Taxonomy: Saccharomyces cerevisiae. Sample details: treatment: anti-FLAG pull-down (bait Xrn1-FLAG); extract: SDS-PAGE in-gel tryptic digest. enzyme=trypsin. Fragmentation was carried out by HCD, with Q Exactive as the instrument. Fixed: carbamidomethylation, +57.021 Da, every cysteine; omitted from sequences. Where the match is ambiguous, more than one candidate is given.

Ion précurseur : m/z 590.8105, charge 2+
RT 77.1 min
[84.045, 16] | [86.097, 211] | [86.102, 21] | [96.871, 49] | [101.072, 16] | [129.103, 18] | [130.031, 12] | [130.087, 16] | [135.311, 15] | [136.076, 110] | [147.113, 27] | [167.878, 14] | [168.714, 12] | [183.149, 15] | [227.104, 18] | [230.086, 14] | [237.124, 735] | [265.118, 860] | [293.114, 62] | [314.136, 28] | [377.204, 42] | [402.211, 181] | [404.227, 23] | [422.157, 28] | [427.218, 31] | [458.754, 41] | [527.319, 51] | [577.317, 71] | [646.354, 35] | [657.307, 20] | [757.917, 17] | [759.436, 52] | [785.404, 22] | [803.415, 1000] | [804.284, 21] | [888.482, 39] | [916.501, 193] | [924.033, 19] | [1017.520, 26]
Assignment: TYIPESLTEK
Match confidence: 0.99
Mods: none; Molecular formula: C53H85N11O19; Theoretical neutral mass: 1179.6023 Da; Explained intensity: 87%; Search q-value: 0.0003; Organism: Saccharomyces cerevisiae
Annotated peaks: {"immonium E-H2O": 84.045, "immonium L/I": 86.097, "y1-H2O": 129.103, "y1-NH3": 130.087, "immonium Y": 136.076, "y1": 147.113, "int. PE": 227.104, "a2": 237.124, "b2": 265.118, "int. PES": 314.136, "y3": 377.204, "y7(2+)": 402.211, "int. IPES": 427.218, "y8(2+)": 458.754, "y5": 577.317, "int. PESLTE": 657.307, "y7-H2O": 785.404, "y7": 803.415, "y8": 916.501}